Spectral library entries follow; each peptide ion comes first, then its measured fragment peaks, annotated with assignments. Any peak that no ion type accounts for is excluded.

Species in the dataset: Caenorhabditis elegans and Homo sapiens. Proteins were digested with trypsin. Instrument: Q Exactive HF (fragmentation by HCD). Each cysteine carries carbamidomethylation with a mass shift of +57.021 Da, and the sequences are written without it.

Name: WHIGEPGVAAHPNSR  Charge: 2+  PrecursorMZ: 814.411
mz 159.092 intensity 10 [imm(W)]
mz 175.120 intensity 4 [y1]
mz 223.156 intensity 7 [int HI-CO]
mz 251.152 intensity 7 [int HI]
mz 254.151 intensity 3 [int PGV]
mz 296.151 intensity 9 [a2]
mz 324.146 intensity 100 [b2]
mz 437.228 intensity 31 [b3]
mz 473.247 intensity 17 [y4]
mz 494.252 intensity 3 [b4]
mz 503.269 intensity 5 [y10(2+)]
mz 533.288 intensity 6 [int PGVAAH]
mz 595.300 intensity 6 [a5]
mz 610.309 intensity 5 [y5]
mz 623.295 intensity 11 [b5]
mz 681.344 intensity 4 [y6]
mz 721.370 intensity 11 [y14(2+)]
mz 752.381 intensity 7 [y7]
mz 805.896 intensity 9 [p-NH3(2+)]
mz 908.471 intensity 3 [y9]
mz 988.491 intensity 5 [y10-NH3]
mz 1005.524 intensity 56 [y10]
mz 1134.559 intensity 4 [y11]
mz 1174.569 intensity 3 [y12-NH3]
mz 1191.587 intensity 37 [y12]
mz 1304.671 intensity 36 [y13]
Probability: 99%

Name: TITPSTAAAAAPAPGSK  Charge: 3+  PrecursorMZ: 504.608
mz 129.103 intensity 30 [y1-H2O]
mz 130.087 intensity 56 [y1-NH3]
mz 147.113 intensity 27 [y1]
mz 187.144 intensity 86 [a2]
mz 197.129 intensity 26 [b2-H2O]
mz 215.139 intensity 62 [b2]
mz 242.113 intensity 11 [int PGS]
mz 278.658 intensity 18 [y6(2+)]
mz 291.166 intensity 8 [y3]
mz 298.176 intensity 37 [b3-H2O]
mz 316.188 intensity 10 [b3]
mz 370.207 intensity 7 [y4-H2O]
mz 388.219 intensity 100 [y4]
mz 459.249 intensity 13 [y5]
mz 538.298 intensity 8 [y6-H2O]
mz 556.309 intensity 48 [y6]
mz 627.352 intensity 12 [y7]
mz 698.378 intensity 9 [y8]
mz 743.397 intensity 8 [b8]
mz 769.417 intensity 7 [y9]
Probability: 99%

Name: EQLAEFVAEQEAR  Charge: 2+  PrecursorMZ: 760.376
mz 120.081 intensity 27 [imm(F)]
mz 157.134 intensity 9 [int LA-CO]
mz 175.119 intensity 34 [y1]
mz 185.129 intensity 18 [int LA]
mz 201.087 intensity 27 [int AE]
mz 230.114 intensity 9 [a2]
mz 240.098 intensity 94 [b2-H2O]
mz 241.079 intensity 17 [b2-NH3]
mz 242.150 intensity 8 [int QL]
mz 246.156 intensity 28 [y2]
mz 258.109 intensity 100 [b2]
mz 277.118 intensity 9 [int EF]
mz 311.135 intensity 31 [int AEQ-H2O]
mz 314.171 intensity 19 [int LAE]
mz 329.146 intensity 6 [int AEQ]
mz 348.155 intensity 8 [int AEF]
mz 353.182 intensity 86 [b3-H2O]
mz 358.170 intensity 6 [y3-NH3]
mz 371.193 intensity 21 [b3]
mz 375.199 intensity 9 [y3]
mz 424.220 intensity 28 [b4-H2O]
mz 486.234 intensity 6 [y4-NH3]
mz 503.258 intensity 25 [y4]
mz 553.264 intensity 11 [b5-H2O]
mz 632.301 intensity 23 [y5]
mz 703.338 intensity 80 [y6]
mz 802.408 intensity 52 [y7]
mz 949.475 intensity 73 [y8]
mz 1060.509 intensity 8 [y9-H2O]
mz 1078.518 intensity 62 [y9]
mz 1149.555 intensity 64 [y10]
mz 1262.638 intensity 44 [y11]
Probability: 99%

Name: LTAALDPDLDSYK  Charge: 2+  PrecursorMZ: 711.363
mz 115.087 intensity 13 [int AA-CO]
mz 129.103 intensity 64 [y1-H2O]
mz 130.087 intensity 30 [y1-NH3]
mz 136.076 intensity 72 [imm(Y)]
mz 143.082 intensity 18 [int AA]
mz 147.113 intensity 66 [y1]
mz 157.134 intensity 30 [int AL-CO]
mz 173.092 intensity 22 [int TA]
mz 185.092 intensity 22 [int DP-CO]
mz 185.129 intensity 30 [int AL]
mz 187.144 intensity 44 [a2]
mz 197.129 intensity 81 [b2-H2O]
mz 201.124 intensity 19 [int LD-CO]
mz 213.087 intensity 20 [int DP]
mz 215.139 intensity 36 [b2]
mz 226.119 intensity 17 [int TAA-H2O]
mz 229.118 intensity 15 [int LD]
mz 244.130 intensity 38 [int TAA]
mz 268.166 intensity 72 [b3-H2O]
mz 286.176 intensity 15 [b3]
mz 357.213 intensity 17 [b4]
mz 397.207 intensity 23 [y3]
mz 441.201 intensity 22 [int LDPD]
mz 512.239 intensity 17 [y4]
mz 625.325 intensity 29 [y5]
mz 837.402 intensity 100 [y7]
mz 952.428 intensity 39 [y8]
mz 1065.509 intensity 20 [y9]
mz 1136.548 intensity 19 [y10]
mz 1207.579 intensity 19 [y11]
Probability: 99%

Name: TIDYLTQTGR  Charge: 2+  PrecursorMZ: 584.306
mz 84.045 intensity 9 [imm(Q-NH3)]
mz 86.097 intensity 40 [imm(L/I)]
mz 101.071 intensity 15 [imm(Q)]
mz 112.087 intensity 2 [imm(R-NH3)]
mz 136.076 intensity 11 [imm(Y)]
mz 141.066 intensity 2 [int TG-H2O]
mz 158.093 intensity 3 [y1-NH3]
mz 159.077 intensity 2 [int TG]
mz 175.120 intensity 12 [y1]
mz 187.144 intensity 100 [a2]
mz 197.129 intensity 3 [b2-H2O]
mz 201.123 intensity 3 [int ID-CO]
mz 212.104 intensity 2 [int TQ-H2O]
mz 215.139 intensity 18 [b2]
mz 229.118 intensity 3 [int ID]
mz 230.114 intensity 2 [int TQ]
mz 232.140 intensity 3 [y2]
mz 279.097 intensity 4 [int DY]
mz 312.156 intensity 2 [b3-H2O]
mz 316.161 intensity 2 [y3-NH3]
mz 330.166 intensity 13 [b3]
mz 333.187 intensity 4 [y3]
mz 461.249 intensity 4 [y4]
mz 475.218 intensity 3 [b4-H2O]
mz 562.296 intensity 18 [y5]
mz 675.379 intensity 14 [y6]
mz 838.446 intensity 14 [y7]
mz 953.470 intensity 42 [y8]
Probability: 99%

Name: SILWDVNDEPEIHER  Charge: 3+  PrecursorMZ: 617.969
mz 159.092 intensity 36 [imm(W)]
mz 173.129 intensity 100 [a2]
mz 175.120 intensity 29 [y1]
mz 183.113 intensity 9 [b2-H2O]
mz 201.124 intensity 60 [b2]
mz 390.705 intensity 11 [y6(2+)]
mz 415.199 intensity 12 [int LWD]
mz 441.220 intensity 17 [y3]
mz 554.301 intensity 9 [y4]
mz 780.403 intensity 49 [y6]
mz 909.447 intensity 19 [y7]
mz 1024.478 intensity 14 [y8]
mz 1138.516 intensity 19 [y9]
mz 1352.609 intensity 9 [y11]
Probability: 99%